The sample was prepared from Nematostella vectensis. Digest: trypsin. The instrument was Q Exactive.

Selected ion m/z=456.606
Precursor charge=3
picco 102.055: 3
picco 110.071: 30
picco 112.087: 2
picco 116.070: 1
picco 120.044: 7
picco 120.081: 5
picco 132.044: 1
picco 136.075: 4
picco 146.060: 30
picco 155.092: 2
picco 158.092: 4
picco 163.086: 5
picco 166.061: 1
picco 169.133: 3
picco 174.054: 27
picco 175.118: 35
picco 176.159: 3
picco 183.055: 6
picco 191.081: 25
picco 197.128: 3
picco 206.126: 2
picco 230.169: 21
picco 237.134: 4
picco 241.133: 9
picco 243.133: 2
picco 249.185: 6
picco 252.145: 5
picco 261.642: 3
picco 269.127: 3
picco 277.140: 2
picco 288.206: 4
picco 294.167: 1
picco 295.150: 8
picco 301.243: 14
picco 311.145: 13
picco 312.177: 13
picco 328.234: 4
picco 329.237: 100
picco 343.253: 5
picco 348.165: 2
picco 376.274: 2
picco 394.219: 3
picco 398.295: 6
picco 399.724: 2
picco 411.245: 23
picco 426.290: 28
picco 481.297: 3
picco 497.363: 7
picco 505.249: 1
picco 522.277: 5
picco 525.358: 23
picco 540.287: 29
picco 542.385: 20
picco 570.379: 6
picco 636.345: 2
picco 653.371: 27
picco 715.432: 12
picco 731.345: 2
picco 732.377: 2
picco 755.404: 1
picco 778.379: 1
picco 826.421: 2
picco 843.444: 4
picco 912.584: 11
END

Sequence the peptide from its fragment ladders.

Since the precursor at m/z 456.606 has charge 3+, its neutral mass is 1366.796 Da.

Series: y; read from: C-terminus; start: water plus a proton (19.018):
y1 175.118: +156.100 = R
y2 312.177: +137.059 = H
y3 411.245: +99.068 = V
y4 540.287: +129.042 = E
y5 653.371: +113.084 = L/I
y6 843.444: +190.073 = W(+3.99)
MH+ - last y ion: 524.36 = an open gap

b ladder, starting at 1.007 for a proton, read from the N-terminus:
b1 329.237: +328.230 = V with the terminal +229.16
b2 426.290: +97.053 = P
b3 525.358: +99.068 = V
b4 715.432: +190.074 = W(+3.99)

Answer: the peptide is [TMT6plex]-VPVW[Trp->Kynurenin]LEVHR, with calculated mass 1366.792 Da. Telling L from I takes more than these masses.

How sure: 90%
Peak assignments: immonium E (102.055), immonium H (110.071), immonium R-NH3 (112.087), y1-NH3 (158.092), int. PV-CO (169.133), y1 (175.118), int. PV (197.128), y3²⁺ (206.126), cleaved tag (230.169), int. VH (237.134), int. LE (243.133), y4-H2O²⁺ (261.642), y2-H2O (294.167), y2-NH3 (295.150), a1 (301.243), y2 (312.177), b1 (329.237), y3-NH3 (394.219), a2 (398.295), y3 (411.245), b2 (426.290), a3 (497.363), y4-H2O (522.277), b3 (525.358), y4 (540.287), y5-NH3 (636.345), y5 (653.371), b4 (715.432), y6-NH3 (826.421), y6 (843.444)